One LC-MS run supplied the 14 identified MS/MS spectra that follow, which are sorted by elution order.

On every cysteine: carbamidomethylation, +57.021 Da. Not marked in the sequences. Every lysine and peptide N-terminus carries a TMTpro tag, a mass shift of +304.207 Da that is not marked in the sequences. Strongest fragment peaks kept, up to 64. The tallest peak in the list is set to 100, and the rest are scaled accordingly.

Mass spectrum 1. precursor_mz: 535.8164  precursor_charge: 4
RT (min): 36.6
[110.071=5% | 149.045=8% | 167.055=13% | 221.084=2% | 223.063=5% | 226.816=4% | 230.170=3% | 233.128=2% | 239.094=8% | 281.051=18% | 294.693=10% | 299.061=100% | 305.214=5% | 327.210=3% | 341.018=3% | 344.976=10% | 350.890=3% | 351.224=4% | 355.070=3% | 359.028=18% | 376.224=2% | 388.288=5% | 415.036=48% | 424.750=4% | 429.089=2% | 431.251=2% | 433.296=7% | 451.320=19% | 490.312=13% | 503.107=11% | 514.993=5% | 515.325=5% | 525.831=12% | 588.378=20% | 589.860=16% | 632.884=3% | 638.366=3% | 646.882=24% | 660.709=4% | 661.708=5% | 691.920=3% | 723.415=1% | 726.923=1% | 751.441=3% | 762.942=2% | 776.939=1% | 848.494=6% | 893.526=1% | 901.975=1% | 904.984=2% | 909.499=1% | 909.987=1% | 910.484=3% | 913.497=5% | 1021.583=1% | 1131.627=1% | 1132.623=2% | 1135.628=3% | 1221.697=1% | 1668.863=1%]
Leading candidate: QKNAQNPYHK, 99%
Intensity explained: 31% | Bond coverage: 8 of 9 | Residues whose order the peaks leave open: Q1-K2
Ions assigned: imm. H (110.071); y2++ (294.693); tag ion (305.214); y3++ (376.224); y4++ (424.750); b2++ (433.296); y1 (451.320); b3++ (490.312); b4++ (525.831); y2 (588.378); b5++ (589.860); b6-NH3++ (638.366); b6++ (646.882); y3 (751.441); b8++ (776.939); y4 (848.494)

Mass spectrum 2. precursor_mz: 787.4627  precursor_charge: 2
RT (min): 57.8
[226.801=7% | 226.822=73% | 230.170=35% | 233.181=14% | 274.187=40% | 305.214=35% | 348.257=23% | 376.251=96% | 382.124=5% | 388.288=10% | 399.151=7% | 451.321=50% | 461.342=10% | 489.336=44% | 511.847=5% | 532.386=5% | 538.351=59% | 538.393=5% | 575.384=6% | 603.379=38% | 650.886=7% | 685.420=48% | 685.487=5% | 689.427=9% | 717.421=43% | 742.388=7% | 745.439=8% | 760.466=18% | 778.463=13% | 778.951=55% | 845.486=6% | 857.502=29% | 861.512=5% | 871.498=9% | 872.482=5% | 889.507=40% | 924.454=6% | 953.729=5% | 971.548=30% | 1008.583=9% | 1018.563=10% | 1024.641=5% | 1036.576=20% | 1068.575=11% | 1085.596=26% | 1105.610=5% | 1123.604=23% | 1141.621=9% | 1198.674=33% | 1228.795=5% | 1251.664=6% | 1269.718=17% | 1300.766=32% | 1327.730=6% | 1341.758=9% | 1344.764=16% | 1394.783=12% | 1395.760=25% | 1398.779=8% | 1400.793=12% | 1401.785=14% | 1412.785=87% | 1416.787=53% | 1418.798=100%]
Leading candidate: ALNNATFSK, 99%
Intensity explained: 52% | Bond coverage: 7 of 8 | Residues whose order the peaks leave open: A5-T6
Ions assigned: tag ion (305.214); a1 (348.257); b1 (376.251); y1 (451.321); a2 (461.342); b2 (489.336); y2 (538.351); a3 (575.384); b3 (603.379); y3 (685.420); a4 (689.427); b4 (717.421); precursor-H2O++ (778.463); precursor-NH3++ (778.951); y5 (857.502); a6 (861.512); b6-H2O (871.498); b6-NH3 (872.482); b6 (889.507); y6 (971.548); a7 (1008.583); b7-H2O (1018.563); b7 (1036.576); y7 (1085.596); b8 (1123.604); y8 (1198.674)

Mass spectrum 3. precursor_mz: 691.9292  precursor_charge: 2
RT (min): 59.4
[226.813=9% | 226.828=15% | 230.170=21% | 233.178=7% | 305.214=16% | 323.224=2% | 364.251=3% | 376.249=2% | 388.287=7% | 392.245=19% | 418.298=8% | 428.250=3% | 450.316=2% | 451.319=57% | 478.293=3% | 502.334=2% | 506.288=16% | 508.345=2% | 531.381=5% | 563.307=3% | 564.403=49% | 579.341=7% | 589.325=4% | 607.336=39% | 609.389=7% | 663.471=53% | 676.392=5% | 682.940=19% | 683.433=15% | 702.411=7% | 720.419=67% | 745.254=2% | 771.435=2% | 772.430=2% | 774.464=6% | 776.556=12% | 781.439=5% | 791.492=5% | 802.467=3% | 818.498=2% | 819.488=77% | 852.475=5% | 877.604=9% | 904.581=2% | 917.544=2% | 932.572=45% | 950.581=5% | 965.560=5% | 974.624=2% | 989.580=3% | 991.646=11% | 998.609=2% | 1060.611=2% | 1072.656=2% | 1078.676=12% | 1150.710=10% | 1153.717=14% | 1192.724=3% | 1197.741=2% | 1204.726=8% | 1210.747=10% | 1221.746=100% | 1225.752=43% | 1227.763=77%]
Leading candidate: LLAGDTGK, 90%
Intensity explained: 12% | Bond coverage: 6 of 7 | Residues whose order the peaks leave open: G4-D5
Ions assigned: tag ion (305.214); b1 (418.298); y1 (451.319); y2 (508.345); b2 (531.381); y3 (609.389); b5 (774.464); y5 (781.439); y6 (852.475); y7 (965.560)
Likely interfering peptide: SNTIVLK [z=2] - b2 (506.288); y2 (564.403); b3 (607.336); y3 (663.471); b4 (720.419); y4 (776.556); b5 (819.488); y5 (877.604); b6 (932.572); y6 (991.646)

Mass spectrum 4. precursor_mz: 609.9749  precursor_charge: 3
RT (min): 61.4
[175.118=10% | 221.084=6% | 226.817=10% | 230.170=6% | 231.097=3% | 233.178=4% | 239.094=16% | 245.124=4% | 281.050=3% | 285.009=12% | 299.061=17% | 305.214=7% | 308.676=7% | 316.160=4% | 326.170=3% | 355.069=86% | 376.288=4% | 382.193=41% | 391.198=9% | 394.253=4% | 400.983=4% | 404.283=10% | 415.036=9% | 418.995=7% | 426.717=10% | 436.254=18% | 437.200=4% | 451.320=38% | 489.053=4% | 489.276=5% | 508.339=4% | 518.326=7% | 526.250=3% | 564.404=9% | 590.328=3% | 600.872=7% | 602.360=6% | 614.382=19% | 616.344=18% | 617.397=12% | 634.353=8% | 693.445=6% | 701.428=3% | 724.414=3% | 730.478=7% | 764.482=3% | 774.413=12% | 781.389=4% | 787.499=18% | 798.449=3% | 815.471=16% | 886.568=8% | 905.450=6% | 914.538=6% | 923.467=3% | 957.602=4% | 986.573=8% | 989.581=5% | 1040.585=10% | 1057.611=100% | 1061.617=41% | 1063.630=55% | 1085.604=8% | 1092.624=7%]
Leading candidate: MPTM[+15.9949]AAMCYK, 99%
Intensity explained: 17% | Bond coverage: 7 of 9 | Residues whose order the peaks leave open: P2-T3
Ions assigned: tag ion (305.214); b1 (436.254); y1 (451.320); y2 (614.382); b3-H2O (616.344); b3 (634.353); y3 (774.413); b4 (781.389); y4 (905.450); b6 (923.467)
Likely interfering peptide: VNVLGVASR [z=2] - y1 (175.118); y5 (489.276); b2 (518.326); y6 (602.360); b3 (617.397); y7 (701.428); b4 (730.478); b5 (787.499); y8 (815.471); b6 (886.568); b7 (957.602)

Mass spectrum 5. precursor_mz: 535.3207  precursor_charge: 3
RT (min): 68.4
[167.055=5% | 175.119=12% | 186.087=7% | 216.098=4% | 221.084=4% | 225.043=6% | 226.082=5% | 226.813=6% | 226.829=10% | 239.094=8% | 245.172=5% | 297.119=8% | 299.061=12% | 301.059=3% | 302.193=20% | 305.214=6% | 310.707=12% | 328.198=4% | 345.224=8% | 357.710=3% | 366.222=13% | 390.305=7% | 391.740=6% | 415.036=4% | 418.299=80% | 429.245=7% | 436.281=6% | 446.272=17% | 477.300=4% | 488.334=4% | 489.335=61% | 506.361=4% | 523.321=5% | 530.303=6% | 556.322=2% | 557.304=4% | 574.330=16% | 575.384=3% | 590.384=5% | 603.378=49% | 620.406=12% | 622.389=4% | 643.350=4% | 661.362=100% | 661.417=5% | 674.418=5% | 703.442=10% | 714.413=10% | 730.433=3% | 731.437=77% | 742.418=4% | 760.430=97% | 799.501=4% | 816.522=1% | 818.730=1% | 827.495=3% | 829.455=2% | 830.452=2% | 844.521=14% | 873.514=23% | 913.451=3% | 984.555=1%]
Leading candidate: LANQLVSQTGLR, 99%
Intensity explained: 76% | Bond coverage: 10 of 11 | Residues whose order the peaks leave open: G10-L11
Ions assigned: y1 (175.119); AN internal (186.087); SQ internal (216.098); tag ion (305.214); y3-NH3 (328.198); y3 (345.224); a1 (390.305); b1 (418.299); y4-NH3 (429.245); y4 (446.272); b2 (489.335); y5-H2O (556.322); y5-NH3 (557.304); y5 (574.330); a3 (575.384); b3 (603.378); y6-H2O (643.350); y6 (661.362); a4 (703.442); b4-NH3 (714.413); b4 (731.437); y7-H2O (742.418); y7 (760.430); a5 (816.522); b5-NH3 (827.495); b5 (844.521); y8 (873.514); y9-NH3 (984.555)

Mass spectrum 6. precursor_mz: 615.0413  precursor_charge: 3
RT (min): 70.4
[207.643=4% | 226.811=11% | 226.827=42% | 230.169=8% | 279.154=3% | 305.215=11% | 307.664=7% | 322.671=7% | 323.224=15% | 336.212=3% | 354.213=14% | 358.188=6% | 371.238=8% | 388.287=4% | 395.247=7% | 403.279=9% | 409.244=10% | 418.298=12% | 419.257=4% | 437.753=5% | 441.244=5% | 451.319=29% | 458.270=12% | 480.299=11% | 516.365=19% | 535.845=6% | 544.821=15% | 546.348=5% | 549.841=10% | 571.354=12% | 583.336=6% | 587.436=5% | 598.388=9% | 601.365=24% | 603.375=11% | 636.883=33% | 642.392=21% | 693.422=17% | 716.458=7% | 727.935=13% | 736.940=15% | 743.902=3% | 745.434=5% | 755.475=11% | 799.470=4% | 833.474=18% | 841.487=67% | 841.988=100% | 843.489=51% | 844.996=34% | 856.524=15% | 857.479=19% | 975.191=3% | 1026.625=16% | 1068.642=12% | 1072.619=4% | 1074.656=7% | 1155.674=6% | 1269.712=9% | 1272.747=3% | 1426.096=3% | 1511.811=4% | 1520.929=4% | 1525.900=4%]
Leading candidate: LRNEGITLALSPVR, 99%
Intensity explained: 36% | Bond coverage: 11 of 13 | Residues whose order the peaks leave open: P12-R14
Ions assigned: tag ion (305.215); b3-NH3++ (336.212); y3-NH3 (354.213); y3 (371.238); b4++ (409.244); b1 (418.298); b5++ (437.753); y4-NH3 (441.244); y4 (458.270); b7++ (544.821); y5 (571.354); b8++ (601.365); b9++ (636.883); y6 (642.392); b10++ (693.422); b11-H2O++ (727.935); b11++ (736.940); y7 (755.475); b4-H2O (799.470); y8 (856.524); b5-NH3 (857.479); y10 (1026.625); y11 (1155.674); y12 (1269.712); b9 (1272.747)

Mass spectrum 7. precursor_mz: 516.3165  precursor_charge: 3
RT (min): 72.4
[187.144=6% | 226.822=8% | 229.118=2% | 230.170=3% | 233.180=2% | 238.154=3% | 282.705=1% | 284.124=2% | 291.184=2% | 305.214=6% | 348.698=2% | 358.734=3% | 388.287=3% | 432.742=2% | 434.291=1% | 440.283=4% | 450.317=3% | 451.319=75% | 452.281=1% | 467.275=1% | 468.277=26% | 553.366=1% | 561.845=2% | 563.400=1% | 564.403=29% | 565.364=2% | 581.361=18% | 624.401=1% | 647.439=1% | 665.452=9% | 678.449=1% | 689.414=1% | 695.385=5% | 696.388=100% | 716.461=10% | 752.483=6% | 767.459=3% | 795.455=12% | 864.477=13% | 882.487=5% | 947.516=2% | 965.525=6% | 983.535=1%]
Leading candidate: YLDVSTLK, 99%
Intensity explained: 83% | Bond coverage: 7 of 7 | Residues whose order the peaks leave open: none
Ions assigned: LD internal (229.118); y2++ (282.705); tag ion (305.214); y1-NH3 (434.291); a1 (440.283); y1 (451.319); b1 (468.277); a2 (553.366); y2 (564.403); b2 (581.361); y3-H2O (647.439); y3 (665.452); b3 (696.388); y4 (752.483); a4 (767.459); b4 (795.455); b5-H2O (864.477); b5 (882.487); b6-H2O (965.525); b6 (983.535)

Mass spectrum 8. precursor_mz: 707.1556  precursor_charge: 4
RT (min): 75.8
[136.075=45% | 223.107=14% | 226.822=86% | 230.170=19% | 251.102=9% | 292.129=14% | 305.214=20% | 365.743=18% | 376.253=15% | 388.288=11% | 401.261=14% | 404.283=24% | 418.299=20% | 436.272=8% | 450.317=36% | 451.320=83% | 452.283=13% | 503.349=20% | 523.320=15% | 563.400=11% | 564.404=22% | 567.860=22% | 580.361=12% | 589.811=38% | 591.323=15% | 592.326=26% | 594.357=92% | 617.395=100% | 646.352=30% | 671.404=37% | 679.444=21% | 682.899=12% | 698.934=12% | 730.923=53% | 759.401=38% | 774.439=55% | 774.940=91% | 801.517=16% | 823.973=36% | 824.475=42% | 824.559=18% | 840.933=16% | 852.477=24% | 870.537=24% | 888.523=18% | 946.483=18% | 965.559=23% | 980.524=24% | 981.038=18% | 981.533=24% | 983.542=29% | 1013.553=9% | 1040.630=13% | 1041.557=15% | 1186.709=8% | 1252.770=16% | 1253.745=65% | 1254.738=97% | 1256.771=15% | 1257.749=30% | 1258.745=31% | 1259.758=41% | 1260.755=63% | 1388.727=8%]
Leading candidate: VVNIASYQVSPNDVVSIREK, 99%
Intensity explained: 34% | Bond coverage: 10 of 19 | Residues whose order the peaks leave open: I4-A5, S6-Q8, P11-D13, V14-R18
Ions assigned: imm. Y (136.075); tag ion (305.214); b1 (404.283); y1 (451.320); b2 (503.349); y7++ (567.860); y2 (580.361); b3 (617.395); y10++ (730.923); y11++ (774.439); y11++ M+1 (774.940); b5 (801.517); y12++ (823.973); y12++ M+1 (824.475); b6-H2O (870.537)

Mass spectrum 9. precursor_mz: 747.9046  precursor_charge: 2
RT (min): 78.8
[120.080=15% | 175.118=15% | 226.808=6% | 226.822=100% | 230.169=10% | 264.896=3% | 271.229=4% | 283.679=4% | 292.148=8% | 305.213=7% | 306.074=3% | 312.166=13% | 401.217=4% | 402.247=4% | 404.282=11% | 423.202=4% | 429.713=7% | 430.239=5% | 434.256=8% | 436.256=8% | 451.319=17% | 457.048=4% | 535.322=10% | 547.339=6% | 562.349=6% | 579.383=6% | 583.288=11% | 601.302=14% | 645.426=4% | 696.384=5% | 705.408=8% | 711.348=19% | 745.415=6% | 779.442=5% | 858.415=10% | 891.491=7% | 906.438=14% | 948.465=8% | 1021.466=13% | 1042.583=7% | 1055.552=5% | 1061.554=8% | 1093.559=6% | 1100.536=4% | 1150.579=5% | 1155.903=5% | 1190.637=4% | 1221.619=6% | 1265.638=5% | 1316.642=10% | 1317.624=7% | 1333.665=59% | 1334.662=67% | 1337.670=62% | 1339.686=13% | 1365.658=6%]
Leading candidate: ELSAWMAGAVR, 90%
Intensity explained: 13% | Bond coverage: 8 of 10 | Residues whose order the peaks leave open: S3-A4, M6-A7
Ions assigned: y1 (175.118); tag ion (305.213); y4 (402.247); b1 (434.256); b2 (547.339); b4 (705.408); b5 (891.491); y9 (948.465); y10 (1061.554); b7 (1093.559); b8 (1150.579); b9 (1221.619)
Likely interfering peptide: MM[+15.9949]QFMTMDGTFGNPASR [z=3] - y4 (430.239); b2 (583.288); y6 (601.302); b3 (711.348); b4 (858.415); y9 (906.438); y10 (1021.466)

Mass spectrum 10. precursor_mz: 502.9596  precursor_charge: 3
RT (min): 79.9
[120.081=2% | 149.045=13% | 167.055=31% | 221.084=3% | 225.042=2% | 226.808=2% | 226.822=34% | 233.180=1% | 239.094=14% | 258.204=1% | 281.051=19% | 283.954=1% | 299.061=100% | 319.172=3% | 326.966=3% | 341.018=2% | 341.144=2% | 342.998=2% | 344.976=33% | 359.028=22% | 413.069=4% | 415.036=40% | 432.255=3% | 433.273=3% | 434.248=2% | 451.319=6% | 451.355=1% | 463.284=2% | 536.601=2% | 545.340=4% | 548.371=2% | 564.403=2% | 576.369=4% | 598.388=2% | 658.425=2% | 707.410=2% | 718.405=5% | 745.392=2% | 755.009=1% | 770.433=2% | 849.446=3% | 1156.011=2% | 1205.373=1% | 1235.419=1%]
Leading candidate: QIDGMLLLGSR, 90%
Intensity explained: 6% | Bond coverage: 6 of 10 | Residues whose order the peaks leave open: I2-G4, G9-R11
Ions assigned: y3 (319.172); y4 (432.255); b1 (433.273); y5 (545.340); y6 (658.425); b4 (718.405); b5 (849.446)

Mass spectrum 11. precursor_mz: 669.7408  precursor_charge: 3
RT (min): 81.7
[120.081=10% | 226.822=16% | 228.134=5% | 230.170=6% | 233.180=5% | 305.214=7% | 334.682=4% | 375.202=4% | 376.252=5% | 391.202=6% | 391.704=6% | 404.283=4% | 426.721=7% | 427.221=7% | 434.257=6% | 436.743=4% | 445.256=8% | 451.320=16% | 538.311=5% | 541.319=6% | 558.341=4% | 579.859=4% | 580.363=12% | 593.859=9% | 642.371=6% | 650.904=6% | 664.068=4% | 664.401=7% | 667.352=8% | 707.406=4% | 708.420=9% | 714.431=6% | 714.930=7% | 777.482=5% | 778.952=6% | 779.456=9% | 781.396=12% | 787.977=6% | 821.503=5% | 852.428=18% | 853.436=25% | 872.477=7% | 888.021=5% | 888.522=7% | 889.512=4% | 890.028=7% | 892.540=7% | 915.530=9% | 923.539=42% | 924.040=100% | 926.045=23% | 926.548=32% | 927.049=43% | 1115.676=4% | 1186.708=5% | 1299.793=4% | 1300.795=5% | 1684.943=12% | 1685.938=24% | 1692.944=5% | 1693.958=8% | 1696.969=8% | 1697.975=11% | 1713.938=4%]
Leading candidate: EALRDLLALQEK, 99%
Intensity explained: 23% | Bond coverage: 7 of 11 | Residues whose order the peaks leave open: A2-D5
Ions assigned: tag ion (305.214); b1 (434.257); b5-NH3++ (436.743); b5++ (445.256); y1 (451.320); b7++ (558.341); y2 (580.363); b8++ (593.859); precursor-NH3+++ (664.068); precursor-NH3+++ M+1 (664.401); y3 (708.420); b10++ (714.431); b10++ M+1 (714.930); b11++ (778.952); b11++ M+1 (779.456); y4 (821.503); b5-NH3 (872.477); b5 (889.512); y5 (892.540); b7 (1115.676); b8 (1186.708); b9 (1299.793); b9 M+1 (1300.795)

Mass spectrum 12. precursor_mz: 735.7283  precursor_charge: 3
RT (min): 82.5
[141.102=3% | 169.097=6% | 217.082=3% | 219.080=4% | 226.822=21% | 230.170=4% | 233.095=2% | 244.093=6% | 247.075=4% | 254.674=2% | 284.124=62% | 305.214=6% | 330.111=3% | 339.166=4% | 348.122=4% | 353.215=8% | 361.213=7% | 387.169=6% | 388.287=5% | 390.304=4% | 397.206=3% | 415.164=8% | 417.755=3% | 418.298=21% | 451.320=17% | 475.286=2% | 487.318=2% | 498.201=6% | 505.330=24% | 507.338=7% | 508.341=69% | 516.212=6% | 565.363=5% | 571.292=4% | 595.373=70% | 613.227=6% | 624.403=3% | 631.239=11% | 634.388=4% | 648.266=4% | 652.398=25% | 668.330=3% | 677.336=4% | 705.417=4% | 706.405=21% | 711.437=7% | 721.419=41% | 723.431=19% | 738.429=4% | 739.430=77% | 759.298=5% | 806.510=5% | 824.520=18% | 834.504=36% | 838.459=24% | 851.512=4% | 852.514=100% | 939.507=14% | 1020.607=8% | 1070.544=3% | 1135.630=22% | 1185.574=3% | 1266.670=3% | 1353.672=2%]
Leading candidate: LSFSLPADMTDQSGK, 99%
Intensity explained: 89% | Bond coverage: 13 of 14 | Residues whose order the peaks leave open: P6-A7
Ions assigned: PA-CO internal (141.102); PA internal (169.097); TD internal (217.082); DM-CO internal (219.080); MT internal (233.095); DQ internal (244.093); DM internal (247.075); y2++ (254.674); PAD internal (284.124); tag ion (305.214); DMT-H2O internal (330.111); DMT internal (348.122); y4-H2O++ (353.215); a1 (390.304); LPAD internal (397.206); PADM internal (415.164); b1 (418.298); y1 (451.320); b2-H2O (487.318); b2 (505.330); y2 (508.341); PADMT internal (516.212); y3 (595.373); a3 (624.403); PADMTD internal (631.239); b3-H2O (634.388); b3 (652.398); y10-H2O++ (668.330); y10++ (677.336); y4-H2O (705.417); y4-NH3 (706.405); a4 (711.437); b4-H2O (721.419); y4 (723.431); b4 (739.430); a5 (824.520); b5-H2O (834.504); y5 (838.459); b5 (852.514); y6 (939.507); b7 (1020.607); y7 (1070.544); b8 (1135.630); y8 (1185.574); b9 (1266.670); y10 (1353.672)

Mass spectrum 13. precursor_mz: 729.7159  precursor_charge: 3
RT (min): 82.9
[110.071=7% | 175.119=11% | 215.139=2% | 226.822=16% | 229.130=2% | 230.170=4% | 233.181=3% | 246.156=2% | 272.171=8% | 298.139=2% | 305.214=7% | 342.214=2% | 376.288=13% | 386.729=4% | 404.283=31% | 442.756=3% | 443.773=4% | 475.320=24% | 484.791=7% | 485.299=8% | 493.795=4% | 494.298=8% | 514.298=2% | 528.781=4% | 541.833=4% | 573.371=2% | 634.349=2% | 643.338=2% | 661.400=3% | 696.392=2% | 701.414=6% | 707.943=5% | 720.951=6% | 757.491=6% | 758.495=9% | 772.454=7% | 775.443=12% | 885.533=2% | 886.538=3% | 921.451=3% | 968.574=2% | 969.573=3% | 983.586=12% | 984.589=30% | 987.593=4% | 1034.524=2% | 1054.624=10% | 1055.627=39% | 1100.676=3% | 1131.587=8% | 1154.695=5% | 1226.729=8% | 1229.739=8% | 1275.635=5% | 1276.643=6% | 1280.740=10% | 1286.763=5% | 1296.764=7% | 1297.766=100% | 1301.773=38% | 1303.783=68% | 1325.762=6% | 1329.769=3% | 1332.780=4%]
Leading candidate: GIWNHGSPLFMEIEPR, 90%
Intensity explained: 16% | Bond coverage: 11 of 15 | Residues whose order the peaks leave open: G1-I2, G6-S7, F10-M11, I13-E14
Ions assigned: imm. H (110.071); y1 (175.119); y2 (272.171); tag ion (305.214); b2 (475.320); y4 (514.298); b7++ (528.781); y5 (643.338); b3 (661.400); b4 (775.443); y7 (921.451); y8 (1034.524); y9 (1131.587); y11 (1275.635); y11 M+1 (1276.643)
Likely interfering peptide: VAPEALTLLAR [z=2] - y2 (246.156); y5 (573.371); b4 (701.414); y7 (757.491); b5 (772.454); b6 (885.533); y8 (886.538); y9 (983.586); y10 (1054.624)

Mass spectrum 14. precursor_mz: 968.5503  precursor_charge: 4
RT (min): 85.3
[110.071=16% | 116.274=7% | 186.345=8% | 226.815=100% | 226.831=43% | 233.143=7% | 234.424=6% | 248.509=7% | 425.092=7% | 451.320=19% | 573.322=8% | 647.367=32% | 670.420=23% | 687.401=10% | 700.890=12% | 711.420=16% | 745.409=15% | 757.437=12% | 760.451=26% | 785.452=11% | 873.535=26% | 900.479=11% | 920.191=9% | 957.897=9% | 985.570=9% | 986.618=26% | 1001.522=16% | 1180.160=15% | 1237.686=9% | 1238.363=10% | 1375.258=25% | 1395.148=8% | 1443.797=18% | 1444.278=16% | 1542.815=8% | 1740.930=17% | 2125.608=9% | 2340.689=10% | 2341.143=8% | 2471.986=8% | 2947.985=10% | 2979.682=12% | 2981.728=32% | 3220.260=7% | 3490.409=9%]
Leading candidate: QVDLIIHGGYLGQKPTTVIDLTDDTPVVVR, 90%
Intensity explained: 33% | Bond coverage: 12 of 29 | Residues whose order the peaks leave open: Q1-D3, H7-Y10, G12-K14, P15-T16, T17-L21, T25-R30
Ions assigned: imm. H (110.071); b3 (647.367); y6 (670.420); b10++ (700.890); b11++ (757.437); b4 (760.451); y7 (785.452); b5 (873.535); y8 (900.479); b6 (986.618); y9 (1001.522); y14 (1542.815); y16 (1740.930)

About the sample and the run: Enzyme: trypsin. The peptides were measured on Orbitrap Fusion Lumos.